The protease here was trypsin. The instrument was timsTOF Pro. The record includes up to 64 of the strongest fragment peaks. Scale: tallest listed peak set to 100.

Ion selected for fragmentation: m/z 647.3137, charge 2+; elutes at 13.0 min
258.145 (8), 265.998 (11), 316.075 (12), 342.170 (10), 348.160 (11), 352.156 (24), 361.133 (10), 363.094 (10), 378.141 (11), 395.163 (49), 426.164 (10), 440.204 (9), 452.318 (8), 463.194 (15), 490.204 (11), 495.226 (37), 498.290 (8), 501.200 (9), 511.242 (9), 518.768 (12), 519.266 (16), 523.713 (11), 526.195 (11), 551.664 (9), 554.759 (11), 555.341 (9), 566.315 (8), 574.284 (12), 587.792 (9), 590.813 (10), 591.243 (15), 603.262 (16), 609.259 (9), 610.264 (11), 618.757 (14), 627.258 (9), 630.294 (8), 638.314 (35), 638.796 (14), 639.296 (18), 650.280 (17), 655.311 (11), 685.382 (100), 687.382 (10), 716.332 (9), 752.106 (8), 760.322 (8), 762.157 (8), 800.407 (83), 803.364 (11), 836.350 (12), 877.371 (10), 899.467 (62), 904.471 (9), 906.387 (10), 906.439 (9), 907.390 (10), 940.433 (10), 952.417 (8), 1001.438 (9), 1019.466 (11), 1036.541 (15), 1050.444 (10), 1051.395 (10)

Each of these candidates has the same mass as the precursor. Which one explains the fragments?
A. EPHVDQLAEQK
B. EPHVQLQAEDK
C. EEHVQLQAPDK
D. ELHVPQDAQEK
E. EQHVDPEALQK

E, i.e. EQHVDPEALQK. For the b and y ions, the match counts are 1 for A, 0 for B, 1 for C, 0 for D and 9 for E.

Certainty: 99%
Labelled peaks:
m/z 258.145: y2-NH3
m/z 352.156: int(HVD)
m/z 378.141: b3-NH3
m/z 395.163: b3
m/z 518.768: y9++
m/z 574.284: y10-NH3++
m/z 591.243: b5-H2O
m/z 609.259: b5
m/z 638.314: parent-H2O++
m/z 638.796: parent-NH3++
m/z 639.296: parent-NH3++ isotope
m/z 685.382: y6
m/z 800.407: y7
m/z 899.467: y8
m/z 906.387: b8
m/z 907.390: b8 isotope
m/z 1019.466: b9
m/z 1036.541: y9